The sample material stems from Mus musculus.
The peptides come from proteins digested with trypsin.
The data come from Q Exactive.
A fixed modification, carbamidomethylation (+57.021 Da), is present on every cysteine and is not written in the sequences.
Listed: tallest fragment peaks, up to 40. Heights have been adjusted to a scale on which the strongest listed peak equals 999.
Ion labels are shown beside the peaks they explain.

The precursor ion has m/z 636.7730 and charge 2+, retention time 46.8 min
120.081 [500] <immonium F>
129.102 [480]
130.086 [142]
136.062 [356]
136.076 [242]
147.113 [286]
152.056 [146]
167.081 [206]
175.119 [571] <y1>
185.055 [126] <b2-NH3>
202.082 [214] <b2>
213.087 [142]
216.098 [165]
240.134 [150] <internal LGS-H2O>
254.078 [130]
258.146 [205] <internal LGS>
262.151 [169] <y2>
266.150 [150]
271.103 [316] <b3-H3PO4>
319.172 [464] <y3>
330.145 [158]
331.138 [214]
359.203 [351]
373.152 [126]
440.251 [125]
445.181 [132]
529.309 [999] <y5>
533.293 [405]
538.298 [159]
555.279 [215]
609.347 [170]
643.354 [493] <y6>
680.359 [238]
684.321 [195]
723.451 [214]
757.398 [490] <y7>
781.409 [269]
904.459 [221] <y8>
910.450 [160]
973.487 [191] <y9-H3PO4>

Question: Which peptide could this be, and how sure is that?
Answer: SNS[+79.9663]FNNPLGSR (confidence 99%)

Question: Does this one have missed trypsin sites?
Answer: Missed sites: 0.

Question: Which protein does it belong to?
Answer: Serine/threonine-protein kinase LATS1 (Lats1, Q8BYR2), residues 461 to 471.